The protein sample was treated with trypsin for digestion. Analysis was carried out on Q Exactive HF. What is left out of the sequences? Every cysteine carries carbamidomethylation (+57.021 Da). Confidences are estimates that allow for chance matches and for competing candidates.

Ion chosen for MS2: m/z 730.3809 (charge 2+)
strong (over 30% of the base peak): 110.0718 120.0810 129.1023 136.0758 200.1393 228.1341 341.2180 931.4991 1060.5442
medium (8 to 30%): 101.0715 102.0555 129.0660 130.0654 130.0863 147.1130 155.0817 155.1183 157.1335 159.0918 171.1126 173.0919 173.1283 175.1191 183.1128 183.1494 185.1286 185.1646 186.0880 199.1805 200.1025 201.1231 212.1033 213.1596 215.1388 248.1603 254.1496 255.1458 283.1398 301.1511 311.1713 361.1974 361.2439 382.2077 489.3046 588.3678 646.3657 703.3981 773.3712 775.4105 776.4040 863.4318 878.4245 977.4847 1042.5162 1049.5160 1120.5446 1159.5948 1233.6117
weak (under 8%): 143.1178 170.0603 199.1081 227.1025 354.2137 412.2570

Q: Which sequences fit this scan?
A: GAATVEGVEATLWR, firm

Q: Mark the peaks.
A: 101.0715 = a2, 102.0555 = imm. E, 129.0660 = b2, 159.0918 = imm. W, 175.1191 = y1, 200.1025 = b3, 283.1398 = b4-H2O, 301.1511 = b4, 361.1974 = y2, 382.2077 = b5-H2O, 646.3657 = y5, 775.4105 = y6, 931.4991 = y8, 1060.5442 = y9

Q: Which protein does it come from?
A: NAD(P)H dehydrogenase (quinone) (LOC100788868, A0A0R0GRT9), residues 27 to 40; it is shared, with other genes numbering 1.